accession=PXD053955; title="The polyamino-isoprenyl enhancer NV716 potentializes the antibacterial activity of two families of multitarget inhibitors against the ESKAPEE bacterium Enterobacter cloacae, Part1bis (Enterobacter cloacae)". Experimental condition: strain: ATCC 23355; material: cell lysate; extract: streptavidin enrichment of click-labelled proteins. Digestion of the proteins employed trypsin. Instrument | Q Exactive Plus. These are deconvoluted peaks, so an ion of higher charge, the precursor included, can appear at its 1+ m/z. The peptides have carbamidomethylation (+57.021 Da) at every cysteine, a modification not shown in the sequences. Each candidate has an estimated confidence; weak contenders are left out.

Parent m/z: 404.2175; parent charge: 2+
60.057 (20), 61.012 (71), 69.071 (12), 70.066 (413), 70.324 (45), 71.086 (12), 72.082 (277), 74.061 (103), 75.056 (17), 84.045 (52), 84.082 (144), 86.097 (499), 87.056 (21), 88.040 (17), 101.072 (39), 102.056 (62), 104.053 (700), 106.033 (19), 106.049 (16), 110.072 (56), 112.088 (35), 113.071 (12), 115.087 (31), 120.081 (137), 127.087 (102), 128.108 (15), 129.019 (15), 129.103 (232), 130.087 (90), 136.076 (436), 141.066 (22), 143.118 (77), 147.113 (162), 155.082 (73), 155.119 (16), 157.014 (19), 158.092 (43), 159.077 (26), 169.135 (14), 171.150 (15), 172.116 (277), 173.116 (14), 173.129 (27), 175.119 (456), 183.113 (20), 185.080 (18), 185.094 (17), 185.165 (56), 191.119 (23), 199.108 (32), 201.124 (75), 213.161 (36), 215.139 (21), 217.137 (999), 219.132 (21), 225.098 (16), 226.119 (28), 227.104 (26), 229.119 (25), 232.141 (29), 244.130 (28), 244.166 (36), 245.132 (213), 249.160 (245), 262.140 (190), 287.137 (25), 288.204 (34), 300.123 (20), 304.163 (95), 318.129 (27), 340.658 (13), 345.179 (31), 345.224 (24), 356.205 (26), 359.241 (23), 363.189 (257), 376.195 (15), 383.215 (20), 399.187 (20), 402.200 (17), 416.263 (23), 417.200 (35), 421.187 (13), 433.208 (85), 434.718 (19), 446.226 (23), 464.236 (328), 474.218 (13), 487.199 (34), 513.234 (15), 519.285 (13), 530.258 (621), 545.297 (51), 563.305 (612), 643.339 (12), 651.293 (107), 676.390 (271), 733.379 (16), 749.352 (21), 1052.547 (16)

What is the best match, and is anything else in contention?
MLVTTDK, probability 0.99

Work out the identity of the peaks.
immonium V: 72.082
immonium T: 74.061
immonium K-NH3: 84.082
immonium L/I: 86.097
immonium D: 88.040
immonium M: 104.053
y1-H2O: 129.103
y1-NH3: 130.087
y1: 147.113
int(VT-CO): 173.129
int(VT-H2O): 183.113
int(LV-CO): 185.165
int(VT): 201.124
int(LV): 213.161
a2: 217.137
y2-H2O: 244.130
b2: 245.132
y2: 262.140
int(TTD): 318.129
y3-H2O: 345.179
y3: 363.189
int(VTTD): 417.200
y4-H2O: 446.226
y4: 464.236
y5-H2O: 545.297
y5: 563.305
y6: 676.390

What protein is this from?
L-serine dehydratase (WP5S18C02_28520, A0A6S5JLH0), residues 246 to 252 (shared; other genes: 7).

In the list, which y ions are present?
y1, y2, y3, y4, y5 and y6.

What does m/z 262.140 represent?
m/z 262.140 is assigned as y2, that is, the last 2 residues (DK), charge 1+.

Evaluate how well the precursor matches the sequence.
Theoretical m/z 404.2177; mass error -0.4 ppm.